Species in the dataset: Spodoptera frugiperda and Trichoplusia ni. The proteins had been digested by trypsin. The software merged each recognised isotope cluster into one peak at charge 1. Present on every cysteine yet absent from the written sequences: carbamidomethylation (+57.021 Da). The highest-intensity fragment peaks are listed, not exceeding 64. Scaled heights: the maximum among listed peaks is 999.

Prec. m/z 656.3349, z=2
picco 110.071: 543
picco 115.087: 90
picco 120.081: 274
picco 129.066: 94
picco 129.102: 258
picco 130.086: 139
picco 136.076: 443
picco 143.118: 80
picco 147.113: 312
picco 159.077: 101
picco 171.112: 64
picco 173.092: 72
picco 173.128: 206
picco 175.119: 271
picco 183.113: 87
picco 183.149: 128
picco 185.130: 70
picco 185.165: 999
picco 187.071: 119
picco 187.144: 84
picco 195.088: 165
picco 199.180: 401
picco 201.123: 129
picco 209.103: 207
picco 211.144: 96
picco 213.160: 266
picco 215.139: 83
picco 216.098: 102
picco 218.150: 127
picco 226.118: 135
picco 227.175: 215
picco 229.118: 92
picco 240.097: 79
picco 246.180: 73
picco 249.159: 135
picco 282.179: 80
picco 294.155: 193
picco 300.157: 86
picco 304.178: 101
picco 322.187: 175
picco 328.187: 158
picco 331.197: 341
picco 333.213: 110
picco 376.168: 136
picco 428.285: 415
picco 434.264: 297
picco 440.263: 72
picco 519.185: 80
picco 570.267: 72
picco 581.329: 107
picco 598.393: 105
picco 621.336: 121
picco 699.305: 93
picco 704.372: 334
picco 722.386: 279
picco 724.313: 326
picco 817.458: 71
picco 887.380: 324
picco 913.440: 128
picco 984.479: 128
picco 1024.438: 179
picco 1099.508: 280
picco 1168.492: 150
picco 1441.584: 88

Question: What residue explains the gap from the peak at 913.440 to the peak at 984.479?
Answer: They sit 71.039 apart, and that matches alanine (A) (residue mass 71.037).

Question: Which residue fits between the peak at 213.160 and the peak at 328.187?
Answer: They sit 115.027 apart, and that matches aspartate (D) (residue mass 115.027).

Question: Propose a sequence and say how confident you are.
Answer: VLDASNMFTSVK 0.99

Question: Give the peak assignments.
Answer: 120.081 imm F; 129.102 y1-H2O; 130.086 y1-NH3; 147.113 y1; 185.165 a2; 213.160 b2; 246.180 y2; 300.157 int LDA; 328.187 b3; 333.213 y3; 434.264 y4; 581.329 y5; 913.440 y8; 984.479 y9; 1099.508 y10

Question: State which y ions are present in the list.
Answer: y1, y2, y3, y4, y5, y8, y9 and y10.

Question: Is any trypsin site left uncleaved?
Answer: No, none.

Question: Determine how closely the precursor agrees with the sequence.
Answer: The theoretical m/z is 656.3343, which gives an error of +0.9 ppm.